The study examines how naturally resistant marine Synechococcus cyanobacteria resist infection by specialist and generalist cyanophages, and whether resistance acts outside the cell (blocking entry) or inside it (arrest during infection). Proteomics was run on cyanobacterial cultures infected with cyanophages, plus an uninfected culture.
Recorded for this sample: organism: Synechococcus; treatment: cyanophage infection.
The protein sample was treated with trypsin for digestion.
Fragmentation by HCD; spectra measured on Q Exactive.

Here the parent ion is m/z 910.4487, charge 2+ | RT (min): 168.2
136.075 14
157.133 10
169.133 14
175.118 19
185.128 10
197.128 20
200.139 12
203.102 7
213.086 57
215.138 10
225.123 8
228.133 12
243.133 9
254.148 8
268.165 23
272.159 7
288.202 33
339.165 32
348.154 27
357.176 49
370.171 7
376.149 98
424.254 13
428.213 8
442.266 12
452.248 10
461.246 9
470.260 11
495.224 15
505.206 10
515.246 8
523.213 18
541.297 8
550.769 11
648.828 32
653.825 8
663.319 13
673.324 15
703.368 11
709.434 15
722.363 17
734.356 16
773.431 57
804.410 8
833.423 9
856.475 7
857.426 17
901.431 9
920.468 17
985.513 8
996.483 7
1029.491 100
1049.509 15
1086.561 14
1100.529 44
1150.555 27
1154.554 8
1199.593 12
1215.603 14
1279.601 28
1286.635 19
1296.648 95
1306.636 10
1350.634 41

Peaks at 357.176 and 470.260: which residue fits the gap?
The gap is 113.084, which matches leucine or isoleucine (L/I), residue mass 113.084.

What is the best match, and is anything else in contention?
ELNIAETEM[+15.9949]PGLM[+15.9949]ALR
How sure: high, 98%

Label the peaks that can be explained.
y1+	175.12
y2+	288.20
y7+	773.43
y8+	920.47
y9+	1049.51
y10+	1150.56
y11+	1279.60
y12+	1350.63
b2+	243.13
b3+	357.18
b4+	470.26
b5+	541.30
y7-CH4SO+	709.43
y9-CH4SO+	985.51
y10-CH4SO+	1086.56
y11-CH4SO+	1215.60
y12-CH4SO+	1286.64
b2-H2O+	225.12
b3-H2O+	339.17
b4-H2O+	452.25
a2+	215.14
a4+	442.27
internal PGL	268.17
internal NIAE	428.21

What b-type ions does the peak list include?
b2, b3, b4 and b5.

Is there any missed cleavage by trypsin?
Missed sites: 0.

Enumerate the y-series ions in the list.
y1, y2, y7, y8, y9, y10, y11 and y12.